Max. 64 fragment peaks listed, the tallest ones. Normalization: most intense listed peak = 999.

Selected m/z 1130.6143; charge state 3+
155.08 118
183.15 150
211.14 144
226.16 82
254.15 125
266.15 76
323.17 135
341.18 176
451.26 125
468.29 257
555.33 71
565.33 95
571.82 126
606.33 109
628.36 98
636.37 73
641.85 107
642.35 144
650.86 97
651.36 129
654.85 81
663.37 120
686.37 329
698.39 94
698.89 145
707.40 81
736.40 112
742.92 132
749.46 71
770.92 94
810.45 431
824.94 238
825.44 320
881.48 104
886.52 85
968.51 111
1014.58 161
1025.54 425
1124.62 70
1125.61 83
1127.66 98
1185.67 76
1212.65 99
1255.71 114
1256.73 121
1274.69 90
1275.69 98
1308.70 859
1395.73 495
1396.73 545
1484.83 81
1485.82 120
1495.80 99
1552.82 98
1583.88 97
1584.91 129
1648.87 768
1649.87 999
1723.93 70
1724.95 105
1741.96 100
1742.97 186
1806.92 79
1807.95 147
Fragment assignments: 468.29 is y4; 555.33 is y5; 810.45 is y8; 881.48 is y9; 968.51 is y10; 1025.54 is y11; 1124.62 is y12; 606.33 is y13++; 1308.70 is y14; 654.85 is y14++; 1395.73 is y15; 1648.87 is y18; 824.94 is y18++; 1806.92 is y20; 211.14 is b2; 565.33 is b6; 749.46 is b8; 886.52 is b9; 1014.58 is b10; 1127.66 is b11; 1255.71 is b13; 628.36 is b13++; 707.40 is b15++; 1484.83 is b16; 742.92 is b16++; 1583.88 is b17; 1741.96 is b19; 663.37 is b14-NH3++; 698.39 is b15-H2O++; 698.89 is b15-NH3++; 1723.93 is b19-H2O; 1724.95 is b19-NH3; 183.15 is a2; 155.08 is PG internal; 254.15 is PGV internal; 266.15 is PPA internal; 341.18 is PGVS internal; 825.44 is y18++ 13C; 1125.61 is y12 13C; 1256.73 is b13 13C; 1396.73 is y15 13C; 1485.82 is b16 13C; 1649.87 is y18 13C; 1742.97 is b19 13C
Potential peptides:
#1 LPPASVIAHQLGASAAVSAPGVSPSVGSAPSASPPVR, high, 98%
Intensity explained: 79%
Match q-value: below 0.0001
Residues whose order the peaks leave open: L1-P2, P3-V6, I7-A8, G12-A13, S14-A15, S18-A19, P20-V22, P30-A32, P34-R37

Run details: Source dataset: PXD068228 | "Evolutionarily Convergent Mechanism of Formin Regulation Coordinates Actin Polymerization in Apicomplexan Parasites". Derived from Toxoplasma gondii ME49. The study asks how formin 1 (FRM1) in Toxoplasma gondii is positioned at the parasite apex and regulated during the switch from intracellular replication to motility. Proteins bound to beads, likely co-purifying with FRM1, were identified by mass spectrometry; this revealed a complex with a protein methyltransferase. The sample: strain: ME49; extract: in-gel tryptic digest. Digestion: trypsin. Instrument for these spectra: Orbitrap Eclipse.